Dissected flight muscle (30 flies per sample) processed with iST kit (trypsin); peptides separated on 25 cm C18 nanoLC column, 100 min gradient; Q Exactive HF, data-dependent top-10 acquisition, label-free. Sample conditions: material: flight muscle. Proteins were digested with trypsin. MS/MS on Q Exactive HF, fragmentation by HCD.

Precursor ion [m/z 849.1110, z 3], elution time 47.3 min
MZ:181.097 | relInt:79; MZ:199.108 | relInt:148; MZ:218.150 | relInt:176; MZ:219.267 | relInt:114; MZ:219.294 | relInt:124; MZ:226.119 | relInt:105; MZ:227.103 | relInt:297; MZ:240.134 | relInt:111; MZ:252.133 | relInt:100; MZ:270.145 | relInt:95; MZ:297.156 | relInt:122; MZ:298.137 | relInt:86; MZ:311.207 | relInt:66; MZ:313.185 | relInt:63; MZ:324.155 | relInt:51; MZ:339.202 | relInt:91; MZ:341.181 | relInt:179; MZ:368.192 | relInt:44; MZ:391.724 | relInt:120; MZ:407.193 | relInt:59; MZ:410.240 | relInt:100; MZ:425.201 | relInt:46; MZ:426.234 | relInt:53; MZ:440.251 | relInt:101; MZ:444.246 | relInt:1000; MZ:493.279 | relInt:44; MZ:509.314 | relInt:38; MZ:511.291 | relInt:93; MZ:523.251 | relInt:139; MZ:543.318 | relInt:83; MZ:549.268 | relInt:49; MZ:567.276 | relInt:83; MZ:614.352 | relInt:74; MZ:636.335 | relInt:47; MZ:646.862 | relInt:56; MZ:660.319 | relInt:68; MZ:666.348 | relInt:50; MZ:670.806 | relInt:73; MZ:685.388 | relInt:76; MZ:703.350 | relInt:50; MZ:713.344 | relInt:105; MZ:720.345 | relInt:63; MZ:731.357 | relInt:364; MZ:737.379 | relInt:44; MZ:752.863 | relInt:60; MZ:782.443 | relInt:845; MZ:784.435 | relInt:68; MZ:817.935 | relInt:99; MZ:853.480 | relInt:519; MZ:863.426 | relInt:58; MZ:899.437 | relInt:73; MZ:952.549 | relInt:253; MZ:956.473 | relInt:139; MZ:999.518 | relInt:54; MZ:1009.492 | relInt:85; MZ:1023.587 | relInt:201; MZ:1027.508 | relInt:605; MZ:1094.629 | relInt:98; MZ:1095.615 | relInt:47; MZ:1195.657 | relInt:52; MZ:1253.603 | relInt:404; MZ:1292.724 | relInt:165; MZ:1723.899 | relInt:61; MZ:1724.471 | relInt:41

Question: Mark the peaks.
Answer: y2 +AK at 218.15, y4 +PE at 444.25, y5 +V at 543.32, y6 +A at 614.35, y7 +A at 685.39, y8 +P at 782.44, y8 2+ at 391.72, y9 +A at 853.48, y10 +V at 952.55, y11 +A at 1023.59, y12 +A at 1094.63, y14 +PT at 1292.72, y14 2+ at 646.86, b6 at 660.32, b7 +A at 731.36, b10 +PAG at 956.47, b11 +A at 1027.51, b13 +PE at 1253.60, y4-H2O at 426.23, b3-H2O at 341.18, b7-H2O at 713.34, b11-H2O at 1009.49, b16-H2O 2+ at 752.86, a11 at 999.52, internal PT-H2O at 181.10, internal PT at 199.11, internal PAG at 226.12, internal PE at 227.10, internal AAP at 240.13, internal PTA-H2O at 252.13, internal PTA at 270.15, internal APAG at 297.16, internal AAVA at 313.19, internal PEP at 324.16, internal AVAP at 339.20, internal PEPT at 425.20, internal PTAAV at 440.25, internal PTAAVA at 511.29, internal PAGAPE at 523.25, internal PEPTAA at 567.28

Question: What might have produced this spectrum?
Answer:
1. KTEETAAPAGAPEPTAAVAPAAVPEAK, 99%